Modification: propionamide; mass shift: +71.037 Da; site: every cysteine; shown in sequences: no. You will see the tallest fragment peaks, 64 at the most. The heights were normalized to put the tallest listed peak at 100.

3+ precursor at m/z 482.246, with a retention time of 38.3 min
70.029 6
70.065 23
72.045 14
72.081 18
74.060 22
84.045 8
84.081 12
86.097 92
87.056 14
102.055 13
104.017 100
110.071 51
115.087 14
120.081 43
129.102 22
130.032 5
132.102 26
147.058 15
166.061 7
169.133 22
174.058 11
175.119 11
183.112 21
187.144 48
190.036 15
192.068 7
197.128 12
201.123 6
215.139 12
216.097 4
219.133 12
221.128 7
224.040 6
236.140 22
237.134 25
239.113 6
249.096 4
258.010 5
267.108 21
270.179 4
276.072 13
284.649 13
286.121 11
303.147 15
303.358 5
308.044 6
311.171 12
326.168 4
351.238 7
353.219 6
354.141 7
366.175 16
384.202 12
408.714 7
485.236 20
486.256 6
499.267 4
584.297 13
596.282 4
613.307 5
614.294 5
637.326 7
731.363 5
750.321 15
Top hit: CKPVNTFVHESL - 99%
Intensity explained: 48%
Bonds covered: 8 of 11
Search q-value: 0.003
Species: Bos taurus
Neutral mass: 1443.716 Da
Identified fragments:
* 86.097 = L/I immonium
* 110.071 = H immonium
* 120.081 = F immonium
* 132.102 = y1
* 70.065 = P immonium
* 74.060 = T immonium
* 485.236 = y4
* 72.081 = V immonium
* 366.175 = int VHE
* 303.147 = b2
* 147.058 = a1
* 87.056 = N immonium
* 584.297 = y5
* 102.055 = E immonium
* 384.202 = int FVH
* 84.081 = K-NH3 immonium
* 311.171 = int PVN
* 219.133 = y2
* 286.121 = b2-NH3
* 84.045 = E-H2O immonium
* 354.141 = int HES
* 201.123 = y2-H2O
* 613.307 = b5
* 731.363 = y6
* 499.267 = b4
* 596.282 = b5-NH3

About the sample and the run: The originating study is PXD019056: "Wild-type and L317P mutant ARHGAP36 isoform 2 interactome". The sample originates from Mus musculus. Conditions of this sample: strain: NIH-3T3; material: fibroblast cells; treatment: retroviral transduction of ARHGAP36-LAP; time: 24 hours after transduction; medium: DMEM with 10% calf serum; extract: LAP tandem affinity purification (anti-GFP and S-protein beads), on-bead digest. Protease used: trypsin.